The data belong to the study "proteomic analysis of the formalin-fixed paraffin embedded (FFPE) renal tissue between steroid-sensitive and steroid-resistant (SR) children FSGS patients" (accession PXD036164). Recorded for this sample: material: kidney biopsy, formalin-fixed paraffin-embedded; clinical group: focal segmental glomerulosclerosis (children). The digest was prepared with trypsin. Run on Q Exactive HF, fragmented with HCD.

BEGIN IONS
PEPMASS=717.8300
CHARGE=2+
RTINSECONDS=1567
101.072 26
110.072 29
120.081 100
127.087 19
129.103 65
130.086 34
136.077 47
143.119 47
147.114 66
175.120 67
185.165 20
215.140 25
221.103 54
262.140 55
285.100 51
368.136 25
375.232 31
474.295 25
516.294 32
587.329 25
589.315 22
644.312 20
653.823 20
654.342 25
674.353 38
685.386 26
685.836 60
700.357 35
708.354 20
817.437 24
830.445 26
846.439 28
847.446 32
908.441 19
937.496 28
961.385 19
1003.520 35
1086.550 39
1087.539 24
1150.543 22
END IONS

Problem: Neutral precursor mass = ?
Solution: It is 1433.645 Da, since (m/z − 1.00728) × 2 gives that value.

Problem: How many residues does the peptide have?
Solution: The peptide is 11 residues long.

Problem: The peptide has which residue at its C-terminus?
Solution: That is lysine (K).

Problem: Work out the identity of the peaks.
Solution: [(147.11, "y1"), (262.14, "y2"), (375.23, "y3"), (474.30, "y4"), (589.32, "y5"), (817.44, "y7"), (1003.52, "y8"), (1150.54, "y9"), (644.31, "y10²⁺"), (285.10, "b2"), (129.10, "y1-H2O"), (130.09, "y1-NH3"), (700.36, "y6-H2O"), (1086.55, "y9-CH4SO"), (221.10, "b2-CH4SO"), (110.07, "immonium H")]

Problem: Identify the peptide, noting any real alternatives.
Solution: M[+15.9949]HM[+15.9949]WVEDVLDK, 0.99

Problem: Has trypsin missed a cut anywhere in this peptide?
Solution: None present.

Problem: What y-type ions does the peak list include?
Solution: y1, y2, y3, y4, y5, y7, y8, y9 and y10.

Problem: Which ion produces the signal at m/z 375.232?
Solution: Assignment for m/z 375.232: y3, i.e. the last 3 residues (LDK), charge 1+.

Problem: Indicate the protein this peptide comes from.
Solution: Prenylcysteine oxidase 1 (PCYOX1, Q9UHG3), residues 152 to 162.